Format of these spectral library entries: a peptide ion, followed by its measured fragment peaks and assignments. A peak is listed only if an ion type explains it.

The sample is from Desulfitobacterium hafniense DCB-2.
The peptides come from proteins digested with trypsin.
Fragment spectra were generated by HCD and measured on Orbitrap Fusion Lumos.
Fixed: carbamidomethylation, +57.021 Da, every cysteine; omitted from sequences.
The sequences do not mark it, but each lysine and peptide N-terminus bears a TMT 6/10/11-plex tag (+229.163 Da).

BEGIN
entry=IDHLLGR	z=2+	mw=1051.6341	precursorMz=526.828
110.072 (I=505) immonium H
112.088 (I=51) immonium R-NH3
157.109 (I=36) y1-H2O
158.093 (I=142) y1-NH3
175.120 (I=540) y1
215.115 (I=91) y2-NH3
223.156 (I=101) HL-CO internal
225.099 (I=43) DH-CO internal
230.171 (I=693) whole tag
232.142 (I=117) y2
251.152 (I=182) HL internal
253.094 (I=141) DH internal
315.261 (I=297) a1
328.200 (I=81) y3-NH3
343.256 (I=443) b1
345.226 (I=110) y3
354.718 (I=190) b4 2+
364.236 (I=42) HLL internal
366.179 (I=145) DHL internal
458.284 (I=960) b2
458.311 (I=75) y4
479.264 (I=39) DHLL internal
517.822 (I=106) p-H2O 2+
518.316 (I=57) p-NH3 2+
567.349 (I=165) a3
577.332 (I=30) b3-H2O
578.344 (I=82) y5-NH3
595.342 (I=622) b3
595.371 (I=999) y5
680.433 (I=81) a4
693.371 (I=33) y6-NH3
708.428 (I=232) b4
710.398 (I=220) y6
793.519 (I=26) a5
821.512 (I=82) b5
878.536 (I=39) b6
END
Chance of being right: 99%

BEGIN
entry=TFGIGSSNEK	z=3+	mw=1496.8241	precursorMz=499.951
102.056 (I=23) immonium E
120.081 (I=24) immonium F
145.062 (I=21) GS internal
202.083 (I=28) SN internal
230.172 (I=384) whole tag
303.225 (I=32) a1
331.220 (I=139) b1
376.278 (I=526) y1
450.294 (I=44) a2
478.290 (I=166) b2
487.311 (I=108) y2-H2O
505.322 (I=257) y2
507.317 (I=49) a3
535.312 (I=999) b3
602.339 (I=127) y3-NH3
619.366 (I=157) y3
620.401 (I=174) a4
648.397 (I=218) b4
689.372 (I=81) y4-NH3
705.418 (I=268) b5
764.456 (I=56) a6
774.440 (I=73) b6-H2O
776.403 (I=21) y5-NH3
792.451 (I=61) b6
833.428 (I=30) y6-NH3
850.453 (I=26) y6
861.473 (I=32) b7-H2O
END
Chance of being right: 99%